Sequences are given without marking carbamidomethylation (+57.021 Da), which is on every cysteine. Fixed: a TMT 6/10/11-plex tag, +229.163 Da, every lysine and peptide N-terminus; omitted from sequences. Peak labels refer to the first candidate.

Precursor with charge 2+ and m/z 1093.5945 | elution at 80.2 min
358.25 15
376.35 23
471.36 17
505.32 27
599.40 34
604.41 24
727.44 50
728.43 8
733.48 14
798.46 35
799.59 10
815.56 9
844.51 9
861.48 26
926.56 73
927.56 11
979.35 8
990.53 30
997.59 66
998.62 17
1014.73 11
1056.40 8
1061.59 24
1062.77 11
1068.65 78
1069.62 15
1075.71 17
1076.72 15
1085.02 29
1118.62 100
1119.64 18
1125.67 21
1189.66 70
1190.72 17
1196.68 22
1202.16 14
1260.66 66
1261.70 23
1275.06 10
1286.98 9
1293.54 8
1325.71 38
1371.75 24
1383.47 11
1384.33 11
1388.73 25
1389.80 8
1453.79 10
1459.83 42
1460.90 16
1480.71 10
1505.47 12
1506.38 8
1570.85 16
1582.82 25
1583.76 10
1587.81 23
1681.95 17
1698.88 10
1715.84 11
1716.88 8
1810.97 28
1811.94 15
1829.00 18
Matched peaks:
mz,ion
376.35,y1 +K
505.32,y2 +E
604.41,y3 +V
733.48,y4 +E
861.48,y5 +Q
990.53,y6 +E
1061.59,y7 +A
1118.62,y8 +G
1189.66,y9 +A
1260.66,y10 +A
1388.73,y11 +Q
1459.83,y12 +A
1587.81,y13 +Q
1715.84,y14 +Q
1829.00,y15 +L
358.25,b1 +Q
471.36,b2 +L
599.40,b3 +Q
727.44,b4 +Q
798.46,b5 +A
926.56,b6 +Q
997.59,b7 +A
1068.65,b8 +A
1125.67,b9 +G
1196.68,b10 +A
1325.71,b11 +E
1453.79,b12 +Q
1582.82,b13 +E
1681.95,b14 +V
1810.97,b15 +E
844.51,y5-NH3
1371.75,y11-NH3
1570.85,y13-NH3
1698.88,y14-NH3
728.43,b4 M+1
799.59,b5 M+1
927.56,b6 M+1
998.62,b7 M+1
1062.77,y7 M+1
1069.62,b8 M+1
1119.64,y8 M+1
1190.72,y9 M+1
1261.70,y10 M+1
1389.80,y11 M+1
1460.90,y12 M+1
1583.76,b13 M+1
1716.88,y14 M+1
Sequences that fit:
1) QLQQAQAAGAEQEVEK (firm, 99%)
Chemical formula: C87[13C]8H158N24[15N]2O32; Monoisotopic mass: 2185.1745 Da; Precursor mass error: -0.0 ppm; Bonds covered: 15 of 15; Measured neutral mass: 2185.174 Da

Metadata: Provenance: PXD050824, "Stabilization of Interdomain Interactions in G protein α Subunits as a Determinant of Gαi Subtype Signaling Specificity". Species sampled: Homo sapiens. On-bead tryptic digestion of proximity-labeled proteins, TMT 11-plex labeling, high-pH reversed-phase fractionation into eight fractions; nanoLC C18 50 cm, Orbitrap Fusion with multinotch SPS-MS3 quantitation. Proteins were digested with trypsin. Tandem mass spectra were obtained on Orbitrap Fusion by means of CID fragmentation. The fragment scans are low resolution (about ±0.5 m/z).